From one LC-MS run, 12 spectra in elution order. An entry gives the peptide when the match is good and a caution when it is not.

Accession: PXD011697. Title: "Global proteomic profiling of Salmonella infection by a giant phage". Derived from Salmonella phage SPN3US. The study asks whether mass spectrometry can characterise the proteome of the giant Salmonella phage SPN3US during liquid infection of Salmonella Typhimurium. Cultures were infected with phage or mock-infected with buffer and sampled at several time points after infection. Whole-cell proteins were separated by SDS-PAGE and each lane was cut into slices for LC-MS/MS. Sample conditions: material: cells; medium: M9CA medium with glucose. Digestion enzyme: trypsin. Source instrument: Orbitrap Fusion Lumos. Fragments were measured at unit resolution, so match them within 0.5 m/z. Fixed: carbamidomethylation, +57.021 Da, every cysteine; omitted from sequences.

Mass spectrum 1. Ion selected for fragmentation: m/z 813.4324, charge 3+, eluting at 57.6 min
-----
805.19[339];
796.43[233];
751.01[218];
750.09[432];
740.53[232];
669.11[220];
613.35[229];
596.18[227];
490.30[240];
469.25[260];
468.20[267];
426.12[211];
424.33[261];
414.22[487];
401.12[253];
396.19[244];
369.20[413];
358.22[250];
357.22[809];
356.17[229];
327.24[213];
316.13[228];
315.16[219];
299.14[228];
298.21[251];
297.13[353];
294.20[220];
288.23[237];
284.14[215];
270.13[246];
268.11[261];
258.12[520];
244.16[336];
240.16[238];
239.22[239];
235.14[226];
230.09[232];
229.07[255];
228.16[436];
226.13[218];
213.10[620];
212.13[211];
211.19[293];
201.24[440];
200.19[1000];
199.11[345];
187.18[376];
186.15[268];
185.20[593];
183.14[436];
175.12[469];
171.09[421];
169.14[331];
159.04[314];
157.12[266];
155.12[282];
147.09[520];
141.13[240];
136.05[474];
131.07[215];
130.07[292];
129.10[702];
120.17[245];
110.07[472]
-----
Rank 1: NLQQ[+0.9840]GEAVVPTVAQSNHGHLPIK (20%) / NLQQGEAVVPTVAQSN[+0.9840]HGHLPIK (5%) / NLQQGEAVVPTVAQ[+0.9840]SNHGHLPIK (5%) / anything else (70%)
The peaks do not settle the modification site.
Fragment ions for the leading candidate:
mz,ion
200.19,a2
357.22,y3
129.10,y1-H2O
147.09,y1
110.07,immonium H
228.16,b2
750.09,y14++
468.20,b4-NH3 or y13+++
358.22,y3 13C
356.17,b3

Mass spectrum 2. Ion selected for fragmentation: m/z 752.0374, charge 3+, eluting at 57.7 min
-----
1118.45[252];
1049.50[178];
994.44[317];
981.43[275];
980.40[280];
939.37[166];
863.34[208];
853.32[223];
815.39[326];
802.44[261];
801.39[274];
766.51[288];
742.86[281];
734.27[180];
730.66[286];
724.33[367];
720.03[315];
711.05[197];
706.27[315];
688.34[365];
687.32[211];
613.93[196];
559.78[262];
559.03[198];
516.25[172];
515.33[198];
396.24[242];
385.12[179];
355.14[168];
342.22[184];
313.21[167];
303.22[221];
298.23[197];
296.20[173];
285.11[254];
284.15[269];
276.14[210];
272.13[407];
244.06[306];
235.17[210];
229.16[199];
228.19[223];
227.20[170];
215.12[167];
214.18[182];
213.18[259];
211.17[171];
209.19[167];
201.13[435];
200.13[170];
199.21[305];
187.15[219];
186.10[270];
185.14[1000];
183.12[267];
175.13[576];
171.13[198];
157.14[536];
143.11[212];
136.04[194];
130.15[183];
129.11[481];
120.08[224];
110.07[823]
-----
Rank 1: IAVAGVNPHAGENGLFGDEETR at M+1 (85%) / anything else (15%)
Backbone bonds with an ion: 9 of 21
Fragment ions:
mz,ion
185.14,b2
110.07,immonium H
175.13,y1
157.14,a2 or y1-H2O
706.27,y6
766.51,y14++
284.15,b3
120.08,immonium F
853.32,y7
276.14,y2
559.03,b12++
355.14,b4

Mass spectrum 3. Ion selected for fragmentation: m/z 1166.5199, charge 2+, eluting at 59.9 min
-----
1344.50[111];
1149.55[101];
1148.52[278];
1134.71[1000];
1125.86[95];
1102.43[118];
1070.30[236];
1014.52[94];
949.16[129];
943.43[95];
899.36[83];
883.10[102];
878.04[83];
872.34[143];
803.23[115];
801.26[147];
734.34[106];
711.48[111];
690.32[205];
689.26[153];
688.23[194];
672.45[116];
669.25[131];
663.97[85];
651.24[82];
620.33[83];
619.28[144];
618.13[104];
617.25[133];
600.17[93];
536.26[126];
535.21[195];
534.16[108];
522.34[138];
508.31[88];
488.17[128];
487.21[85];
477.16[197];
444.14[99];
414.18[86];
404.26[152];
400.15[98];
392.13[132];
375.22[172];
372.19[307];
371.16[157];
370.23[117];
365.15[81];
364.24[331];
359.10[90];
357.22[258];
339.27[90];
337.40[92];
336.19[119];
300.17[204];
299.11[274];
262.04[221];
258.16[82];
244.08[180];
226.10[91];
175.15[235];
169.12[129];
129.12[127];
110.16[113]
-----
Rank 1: CTLCPLQN[+0.9840]GCIAAAHESWSR (85%) / anything else (15%)
Backbone bonds with an ion: 7 of 19
Fragment ions:
mz,ion
357.22,b3-H2O
175.15,y1
262.04,b2 or y2
535.21,b4 or y4
244.08,b2-H2O or y2-H2O
375.22,b3
801.26,y6
872.34,y7
110.16,immonium H
1344.50,y12
943.43,y8
1014.52,y9
899.36,y16++ or b16++

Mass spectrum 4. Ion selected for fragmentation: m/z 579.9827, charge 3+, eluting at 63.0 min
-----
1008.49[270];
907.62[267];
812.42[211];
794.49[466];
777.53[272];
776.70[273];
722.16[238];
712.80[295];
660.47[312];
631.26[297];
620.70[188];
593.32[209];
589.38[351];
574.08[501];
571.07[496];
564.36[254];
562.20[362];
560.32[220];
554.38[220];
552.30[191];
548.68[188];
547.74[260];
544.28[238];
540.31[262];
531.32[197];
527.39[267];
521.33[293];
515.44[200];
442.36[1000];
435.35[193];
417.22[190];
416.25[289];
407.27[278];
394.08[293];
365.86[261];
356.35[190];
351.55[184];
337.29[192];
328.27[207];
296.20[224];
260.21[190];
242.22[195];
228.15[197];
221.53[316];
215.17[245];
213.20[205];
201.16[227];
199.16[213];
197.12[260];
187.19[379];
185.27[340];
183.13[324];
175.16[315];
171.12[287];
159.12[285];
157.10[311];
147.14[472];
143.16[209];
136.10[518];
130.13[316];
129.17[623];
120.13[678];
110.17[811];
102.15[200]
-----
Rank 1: TGHALLHTLYQQN[+0.9840]LK (45%) / TGHALLHTLYQQ[+0.9840]NLK (35%) / TGHALLHTLYQ[+0.9840]QNLK (20%)
The peaks do not settle the modification site.
Fragment ions for the leading candidate:
mz,ion
110.17,immonium H
129.17,y1-H2O
136.10,immonium Y
574.08,precursor-H2O+++
147.14,y1
794.49,y6
631.26,y5
416.25,b8++
159.12,b2
1008.49,y8
907.62,y7
365.86,b7++
722.16,y12++
296.20,b3
554.38,b10++
593.32,b6
242.22,y2-H2O
260.21,y2

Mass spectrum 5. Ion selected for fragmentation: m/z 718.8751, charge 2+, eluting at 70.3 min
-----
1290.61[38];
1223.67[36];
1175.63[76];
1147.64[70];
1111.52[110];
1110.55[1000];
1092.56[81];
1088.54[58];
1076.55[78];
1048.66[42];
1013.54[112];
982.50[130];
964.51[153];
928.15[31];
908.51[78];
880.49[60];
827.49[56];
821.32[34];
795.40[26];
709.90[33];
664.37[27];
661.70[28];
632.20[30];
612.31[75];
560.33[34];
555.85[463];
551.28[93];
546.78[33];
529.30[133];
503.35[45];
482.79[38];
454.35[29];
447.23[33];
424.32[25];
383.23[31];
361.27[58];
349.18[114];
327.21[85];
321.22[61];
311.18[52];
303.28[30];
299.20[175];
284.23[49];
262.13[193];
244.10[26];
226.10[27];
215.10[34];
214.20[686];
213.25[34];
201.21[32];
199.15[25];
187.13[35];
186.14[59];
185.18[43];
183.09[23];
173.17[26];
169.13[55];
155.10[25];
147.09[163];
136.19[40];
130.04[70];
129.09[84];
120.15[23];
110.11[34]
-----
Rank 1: no confident match

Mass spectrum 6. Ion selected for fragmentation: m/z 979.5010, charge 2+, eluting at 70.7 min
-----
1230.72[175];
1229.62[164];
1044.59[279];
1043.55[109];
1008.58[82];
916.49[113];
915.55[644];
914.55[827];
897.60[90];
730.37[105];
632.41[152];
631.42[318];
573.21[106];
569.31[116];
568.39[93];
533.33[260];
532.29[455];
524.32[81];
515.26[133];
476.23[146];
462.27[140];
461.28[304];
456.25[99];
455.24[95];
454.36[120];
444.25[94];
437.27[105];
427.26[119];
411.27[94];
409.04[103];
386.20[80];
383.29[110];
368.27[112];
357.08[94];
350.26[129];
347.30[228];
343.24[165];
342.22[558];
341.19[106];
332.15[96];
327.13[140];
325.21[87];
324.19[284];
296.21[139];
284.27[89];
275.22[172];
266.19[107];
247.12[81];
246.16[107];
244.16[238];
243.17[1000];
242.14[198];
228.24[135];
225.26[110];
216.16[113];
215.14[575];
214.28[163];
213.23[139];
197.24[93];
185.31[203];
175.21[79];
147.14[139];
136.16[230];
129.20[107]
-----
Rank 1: Q[+0.9840]IVLNCGEEPSVVANTVK (95%)
Backbone bonds with an ion: 13 of 17
Fragment ions:
mz,ion
243.17,b2
914.55,y9
215.14,a2
342.22,b3
532.29,y5
631.42,y6
461.28,y4
324.19,b3-H2O
1044.59,b9
347.30,y3
1229.62,y12
632.41,y6 13C
147.14,y1
228.24,y2-H2O
515.26,y5-NH3
427.26,a4
569.31,b5
1043.55,y10
129.20,y1-H2O
246.16,y2
730.37,y7
437.27,b4-H2O
444.25,y4-NH3

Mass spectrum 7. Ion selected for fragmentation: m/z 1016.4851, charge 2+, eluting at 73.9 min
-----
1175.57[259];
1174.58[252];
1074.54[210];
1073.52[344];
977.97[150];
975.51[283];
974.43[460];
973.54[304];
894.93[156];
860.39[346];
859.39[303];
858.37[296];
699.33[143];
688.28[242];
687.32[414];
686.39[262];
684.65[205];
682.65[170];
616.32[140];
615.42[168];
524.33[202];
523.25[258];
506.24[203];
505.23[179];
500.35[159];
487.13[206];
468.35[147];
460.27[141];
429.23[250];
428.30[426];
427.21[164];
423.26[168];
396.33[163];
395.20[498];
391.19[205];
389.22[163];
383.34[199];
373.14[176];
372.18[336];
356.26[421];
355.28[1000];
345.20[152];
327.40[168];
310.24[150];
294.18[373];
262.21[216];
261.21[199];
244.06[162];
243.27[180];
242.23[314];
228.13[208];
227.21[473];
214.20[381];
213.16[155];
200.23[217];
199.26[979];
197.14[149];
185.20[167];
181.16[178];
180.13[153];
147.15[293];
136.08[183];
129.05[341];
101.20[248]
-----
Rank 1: LIQLM[+15.9949]NETVDGDYQ[+0.9840]TFK (85%) / anything else (15%)
Backbone bonds with an ion: 13 of 16
Fragment ions:
mz,ion
355.28,b3
199.26,a2
395.20,y3
227.21,b2
974.43,y8
687.32,y5
294.18,y2
1073.52,y9
129.05,y1-H2O
859.39,y7
858.37,b7
147.15,y1
975.51,y8 13C
1174.58,y10
688.28,y5 13C
1074.54,y9 13C
506.24,y4-H2O
524.33,y4
136.08,immonium Y
327.40,a3
615.42,b5
396.33,y3 13C
468.35,b4

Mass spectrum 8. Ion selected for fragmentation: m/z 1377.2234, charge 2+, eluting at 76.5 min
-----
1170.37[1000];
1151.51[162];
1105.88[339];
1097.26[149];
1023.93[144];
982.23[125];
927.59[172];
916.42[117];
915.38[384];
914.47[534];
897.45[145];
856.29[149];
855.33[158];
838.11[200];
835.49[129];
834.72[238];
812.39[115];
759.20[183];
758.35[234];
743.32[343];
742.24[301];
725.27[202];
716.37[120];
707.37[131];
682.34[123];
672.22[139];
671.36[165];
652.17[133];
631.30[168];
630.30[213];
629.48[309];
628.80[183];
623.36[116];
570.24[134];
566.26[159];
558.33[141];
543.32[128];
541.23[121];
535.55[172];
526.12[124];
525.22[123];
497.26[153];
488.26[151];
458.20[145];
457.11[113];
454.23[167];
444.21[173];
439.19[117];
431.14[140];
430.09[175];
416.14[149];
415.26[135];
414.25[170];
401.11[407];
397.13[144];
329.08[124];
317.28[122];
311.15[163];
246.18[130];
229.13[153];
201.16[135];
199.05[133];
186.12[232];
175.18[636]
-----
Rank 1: ANIDEQALASAPVIISEDREAQLAAR at M+2 (98%)
Backbone bonds with an ion: 14 of 25
Fragment ions:
mz,ion
175.18,y1
914.47,y8
915.38,y8 13C
629.48,y6
742.24,b7
834.72,y15++
758.35,y7
186.12,b2
725.27,b7-NH3
414.25,b4
671.36,b6
855.33,b8
229.13,y2-NH3
897.45,y8-NH3
397.13,b4-NH3
558.33,y5
246.18,y2
543.32,b5
526.12,b5-NH3
525.22,b5-H2O
317.28,y3

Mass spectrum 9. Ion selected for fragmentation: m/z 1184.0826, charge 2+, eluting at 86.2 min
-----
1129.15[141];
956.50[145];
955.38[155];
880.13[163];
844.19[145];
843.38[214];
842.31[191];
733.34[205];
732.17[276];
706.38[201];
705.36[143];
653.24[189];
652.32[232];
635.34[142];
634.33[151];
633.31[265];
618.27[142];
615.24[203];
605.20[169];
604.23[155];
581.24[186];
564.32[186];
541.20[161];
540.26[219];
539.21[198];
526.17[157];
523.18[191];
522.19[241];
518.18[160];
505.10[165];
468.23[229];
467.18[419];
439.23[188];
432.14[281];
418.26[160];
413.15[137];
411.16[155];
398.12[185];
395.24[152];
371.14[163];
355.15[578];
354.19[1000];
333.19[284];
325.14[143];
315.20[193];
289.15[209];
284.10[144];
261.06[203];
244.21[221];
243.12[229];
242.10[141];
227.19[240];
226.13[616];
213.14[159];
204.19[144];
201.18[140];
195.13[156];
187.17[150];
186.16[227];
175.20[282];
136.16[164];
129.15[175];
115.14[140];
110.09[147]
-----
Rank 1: ANPQQILQSDAEDIHSWVEGK at M+2 (98%)
Backbone bonds with an ion: 11 of 20
Fragment ions:
mz,ion
333.19,y3
432.14,y4
522.19,b5-NH3
652.32,b6
186.16,b2
539.21,b5
315.20,y3-H2O
842.31,y7
129.15,y1-H2O
955.38,y8
411.16,b4
110.09,immonium H
204.19,y2
705.36,y6
618.27,y5

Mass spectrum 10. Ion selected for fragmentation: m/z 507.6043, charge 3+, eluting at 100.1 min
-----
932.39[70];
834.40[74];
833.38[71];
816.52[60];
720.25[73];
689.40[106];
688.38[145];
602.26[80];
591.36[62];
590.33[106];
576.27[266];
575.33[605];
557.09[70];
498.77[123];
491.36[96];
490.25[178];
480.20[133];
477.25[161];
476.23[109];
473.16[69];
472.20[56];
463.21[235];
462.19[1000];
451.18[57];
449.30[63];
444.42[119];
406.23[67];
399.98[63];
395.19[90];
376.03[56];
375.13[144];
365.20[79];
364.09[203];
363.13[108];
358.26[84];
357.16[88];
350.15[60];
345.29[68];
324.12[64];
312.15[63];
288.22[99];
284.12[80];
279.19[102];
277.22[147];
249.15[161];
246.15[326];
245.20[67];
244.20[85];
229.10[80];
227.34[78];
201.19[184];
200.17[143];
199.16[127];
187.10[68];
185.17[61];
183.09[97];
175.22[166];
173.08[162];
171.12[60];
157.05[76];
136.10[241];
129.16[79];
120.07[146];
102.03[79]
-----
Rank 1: AQYLIDQ[+0.9840]LLSEAR (50%) / AQ[+0.9840]YLIDQLLSEAR (40%)
The peaks do not settle the modification site.
Fragment ions for the leading candidate:
mz,ion
462.19,y4
575.33,y5
246.15,y2
576.27,y5 13C
136.10,immonium Y
463.21,y4 13C
175.22,y1
688.38,y6
375.13,y3
200.17,b2
476.23,b4
363.13,b3
288.22,y5++
183.09,b2-NH3
357.16,y3-H2O
229.10,y2-NH3
157.05,y1-H2O
833.38,b7
932.39,y8

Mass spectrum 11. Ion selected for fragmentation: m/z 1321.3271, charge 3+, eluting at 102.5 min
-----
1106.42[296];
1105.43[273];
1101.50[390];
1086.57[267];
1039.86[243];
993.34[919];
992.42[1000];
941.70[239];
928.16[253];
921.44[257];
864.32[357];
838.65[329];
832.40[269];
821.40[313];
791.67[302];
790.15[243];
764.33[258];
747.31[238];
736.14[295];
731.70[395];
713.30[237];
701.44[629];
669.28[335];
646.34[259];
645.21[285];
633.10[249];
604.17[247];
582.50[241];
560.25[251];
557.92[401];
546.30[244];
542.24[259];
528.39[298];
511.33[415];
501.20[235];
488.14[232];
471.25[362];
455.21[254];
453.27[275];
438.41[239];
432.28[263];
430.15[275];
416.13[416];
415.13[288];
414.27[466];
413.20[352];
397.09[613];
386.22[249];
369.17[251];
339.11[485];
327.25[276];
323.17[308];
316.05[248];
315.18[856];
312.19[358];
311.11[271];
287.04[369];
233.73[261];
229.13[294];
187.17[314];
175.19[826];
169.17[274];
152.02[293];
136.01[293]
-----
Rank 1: YALDNN[+0.9840]M[+15.9949]PGLENLALIPGCVGSSPIQNIGAYGVELQR at M+1 (40%) / YALDN[+0.9840]NM[+15.9949]PGLENLALIPGCVGSSPIQNIGAYGVELQR at M+1 (35%) / YALDNNM[+15.9949]PGLENLALIPGCVGSSPIQNIGAYGVELQR at M+2 (5%) / anything else (20%)
Deamidation and a 13C precursor both add about 1 Da.
Fragment ions for the leading candidate:
mz,ion
992.42,y9
175.19,y1
701.44,y6
416.13,y3
1101.50,y21++
864.32,y7
1106.42,b10
152.02,y2++
136.01,immonium Y
1105.43,y10
560.25,b5-NH3

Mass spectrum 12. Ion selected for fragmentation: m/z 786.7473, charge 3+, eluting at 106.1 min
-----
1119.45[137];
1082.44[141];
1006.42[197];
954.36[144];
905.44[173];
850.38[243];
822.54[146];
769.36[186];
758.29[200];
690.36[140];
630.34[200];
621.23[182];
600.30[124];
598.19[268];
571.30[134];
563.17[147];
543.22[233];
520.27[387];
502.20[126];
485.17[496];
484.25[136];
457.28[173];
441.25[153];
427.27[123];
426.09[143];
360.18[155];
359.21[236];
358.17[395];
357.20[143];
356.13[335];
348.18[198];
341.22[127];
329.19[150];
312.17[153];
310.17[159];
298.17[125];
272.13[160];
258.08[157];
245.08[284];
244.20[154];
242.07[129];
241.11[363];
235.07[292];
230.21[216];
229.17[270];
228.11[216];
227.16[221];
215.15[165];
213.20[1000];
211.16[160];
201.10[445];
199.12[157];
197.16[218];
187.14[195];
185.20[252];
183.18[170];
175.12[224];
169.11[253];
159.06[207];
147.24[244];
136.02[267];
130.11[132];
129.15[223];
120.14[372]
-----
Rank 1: [+26.0157]-TLDELVQEADVLTFHTPLYK (85%) / anything else (15%)
Backbone bonds with an ion: 12 of 19
Fragment ions:
mz,ion
213.20,a2
485.17,b4
520.27,y4
120.14,immonium F
241.11,b2
356.13,b3
598.19,b5
136.02,immonium Y
758.29,y6
1006.42,y8
621.23,y5
905.44,y7
310.17,y2
954.36,b8
1119.45,y9